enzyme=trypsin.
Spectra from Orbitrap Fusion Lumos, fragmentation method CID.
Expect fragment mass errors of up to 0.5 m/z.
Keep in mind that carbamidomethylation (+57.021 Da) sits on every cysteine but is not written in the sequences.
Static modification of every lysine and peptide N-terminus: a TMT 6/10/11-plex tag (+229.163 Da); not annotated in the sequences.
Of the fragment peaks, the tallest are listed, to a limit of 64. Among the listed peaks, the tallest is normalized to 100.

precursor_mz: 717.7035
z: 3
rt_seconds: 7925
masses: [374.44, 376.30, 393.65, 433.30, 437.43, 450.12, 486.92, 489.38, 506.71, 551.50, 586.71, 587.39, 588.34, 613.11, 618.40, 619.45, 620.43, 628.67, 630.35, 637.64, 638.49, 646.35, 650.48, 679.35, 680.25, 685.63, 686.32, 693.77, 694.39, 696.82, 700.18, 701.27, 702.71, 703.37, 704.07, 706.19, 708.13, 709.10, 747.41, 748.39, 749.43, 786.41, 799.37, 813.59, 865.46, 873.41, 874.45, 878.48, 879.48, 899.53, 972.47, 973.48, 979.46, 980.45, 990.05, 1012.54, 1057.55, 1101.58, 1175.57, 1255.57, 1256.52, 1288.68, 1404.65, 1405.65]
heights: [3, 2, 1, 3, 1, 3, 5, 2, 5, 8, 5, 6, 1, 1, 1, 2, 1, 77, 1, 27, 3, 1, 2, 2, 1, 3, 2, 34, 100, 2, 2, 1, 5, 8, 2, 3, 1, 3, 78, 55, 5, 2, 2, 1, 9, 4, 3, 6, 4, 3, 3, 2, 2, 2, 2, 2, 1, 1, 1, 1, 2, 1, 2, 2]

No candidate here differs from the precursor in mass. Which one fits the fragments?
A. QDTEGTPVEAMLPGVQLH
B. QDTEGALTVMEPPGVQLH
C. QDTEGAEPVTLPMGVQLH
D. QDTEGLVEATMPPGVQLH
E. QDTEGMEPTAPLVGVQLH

Candidate D, QDTEGLVEATMPPGVQLH.

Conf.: 0.99
Peak identities: y7 2+ 374.44; b8 2+ 551.50; b9 2+ 586.71; b10 2+ 637.64; b11-H2O 2+ 693.77; b4 703.37; y7 747.41; b6 873.41; y8 878.48; y8 M+1 879.48; b7 972.47; b7 M+1 973.48; y9 979.46; b11 1404.65